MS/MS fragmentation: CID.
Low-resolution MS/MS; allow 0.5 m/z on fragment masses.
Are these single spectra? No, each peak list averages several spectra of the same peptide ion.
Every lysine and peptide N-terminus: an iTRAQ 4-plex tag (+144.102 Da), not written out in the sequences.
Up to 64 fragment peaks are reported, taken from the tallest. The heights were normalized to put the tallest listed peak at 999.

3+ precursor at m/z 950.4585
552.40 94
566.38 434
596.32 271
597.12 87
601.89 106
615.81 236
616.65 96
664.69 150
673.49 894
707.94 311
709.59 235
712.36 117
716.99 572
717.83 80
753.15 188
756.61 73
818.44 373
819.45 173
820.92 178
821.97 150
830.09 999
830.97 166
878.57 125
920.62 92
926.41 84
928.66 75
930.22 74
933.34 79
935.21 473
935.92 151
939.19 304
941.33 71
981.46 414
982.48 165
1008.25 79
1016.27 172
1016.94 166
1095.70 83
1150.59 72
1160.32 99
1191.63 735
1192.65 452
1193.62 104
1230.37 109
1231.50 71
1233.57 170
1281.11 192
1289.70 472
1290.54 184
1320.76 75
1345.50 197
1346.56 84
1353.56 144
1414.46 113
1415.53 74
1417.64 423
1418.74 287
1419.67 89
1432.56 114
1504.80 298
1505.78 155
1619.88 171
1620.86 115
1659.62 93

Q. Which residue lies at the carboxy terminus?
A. It is arginine (R).

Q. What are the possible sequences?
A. NDNSHGTNFVDSPEPIYGTQFLPR
Est. probability: 99%
Also possible: none in contention

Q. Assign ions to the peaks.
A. b14++ at 830.09 | b11++ at 673.49 | y10 at 1191.63 | b12++ at 716.99 | b16++ at 935.21 | b22++ at 1289.70 | y10 13C at 1192.65 | b9++ at 566.38 | y12 at 1417.64 | y8 at 981.46 | y7 at 818.44 | b12-H2O++ at 707.94 | y13 at 1504.80 | y12 13C at 1418.74 | y10++ at 596.32 | b10++ at 615.81 | y12++ at 709.59 | b11 at 1345.50 | y13++ at 753.15 | b14-H2O++ at 820.92 | y7 13C at 819.45 | y14 at 1619.88 | b17++ at 1016.94 | y8 13C at 982.48 | y13 13C at 1505.78 | b15++ at 878.57 | b5 at 712.36 | y14 13C at 1620.86 | b12 at 1432.56 | b16-NH3++ or b16-H2O++ at 926.41 | b11 13C at 1346.56 | b19++ at 1095.70 | y16++ at 933.34 | y11 at 1320.76 | b20-H2O++ at 1150.59

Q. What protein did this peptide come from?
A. Assimilatory sulfite reductase (ferredoxin), chloroplastic (SIR, Q9LZ66), residues 261 to 284.

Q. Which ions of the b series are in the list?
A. b5, b9, b10, b11, b12, b14, b15, b16, b17, b19 and b22.

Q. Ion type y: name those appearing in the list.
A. y7, y8, y10, y11, y12, y13, y14 and y16.